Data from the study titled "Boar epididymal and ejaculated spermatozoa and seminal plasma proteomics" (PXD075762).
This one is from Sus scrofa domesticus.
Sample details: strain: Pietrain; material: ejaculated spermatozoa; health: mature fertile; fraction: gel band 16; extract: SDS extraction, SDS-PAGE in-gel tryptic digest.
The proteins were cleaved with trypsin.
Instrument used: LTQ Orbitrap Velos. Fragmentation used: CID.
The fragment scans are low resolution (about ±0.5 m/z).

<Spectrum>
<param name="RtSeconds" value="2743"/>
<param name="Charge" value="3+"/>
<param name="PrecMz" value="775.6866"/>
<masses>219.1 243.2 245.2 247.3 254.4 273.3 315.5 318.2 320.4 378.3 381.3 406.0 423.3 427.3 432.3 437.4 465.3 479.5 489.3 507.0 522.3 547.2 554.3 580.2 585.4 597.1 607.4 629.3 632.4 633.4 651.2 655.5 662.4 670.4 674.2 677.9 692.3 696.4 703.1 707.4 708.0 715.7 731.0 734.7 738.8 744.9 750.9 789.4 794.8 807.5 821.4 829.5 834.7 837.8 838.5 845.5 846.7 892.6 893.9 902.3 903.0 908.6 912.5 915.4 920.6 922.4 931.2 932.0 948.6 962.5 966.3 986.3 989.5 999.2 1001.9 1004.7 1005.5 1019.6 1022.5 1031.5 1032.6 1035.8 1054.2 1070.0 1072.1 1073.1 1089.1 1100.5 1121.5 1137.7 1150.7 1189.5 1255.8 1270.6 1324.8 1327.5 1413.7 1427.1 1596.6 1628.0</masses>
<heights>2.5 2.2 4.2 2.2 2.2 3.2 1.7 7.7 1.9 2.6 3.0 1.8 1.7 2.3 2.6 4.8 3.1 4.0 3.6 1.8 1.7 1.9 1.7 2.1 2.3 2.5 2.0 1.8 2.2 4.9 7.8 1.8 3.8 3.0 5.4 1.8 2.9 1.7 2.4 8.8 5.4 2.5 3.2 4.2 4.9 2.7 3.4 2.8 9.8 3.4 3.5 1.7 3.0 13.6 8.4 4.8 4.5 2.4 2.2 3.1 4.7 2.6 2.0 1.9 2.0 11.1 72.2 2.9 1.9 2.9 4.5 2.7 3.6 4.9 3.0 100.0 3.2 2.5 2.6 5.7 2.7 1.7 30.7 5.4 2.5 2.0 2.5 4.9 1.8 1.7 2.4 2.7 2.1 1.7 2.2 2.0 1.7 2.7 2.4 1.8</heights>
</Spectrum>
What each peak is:
381.3	y3 +FSK
908.6	y7
1413.7	y12
707.4	y12^2
750.9	y13^2 +S
794.8	y14^2 +S
837.8	y15^2 +S
902.3	y16^2 +E
931.2	y17^2 +G
1004.7	y18^2 +F
1054.2	y19^2 +V
219.1	b2 +FA
318.2	b3 +V
465.3	b4 +F
651.2	b6 +GE
662.4	y5-H2O
633.4	b6-H2O
922.4	y17-NH3^2 or y17-H2O^2
Match: FAVFGESSSSGTEMNNK[Carbamidomethyl]NFSK - fair
Measured neutral mass: 2324.038 Da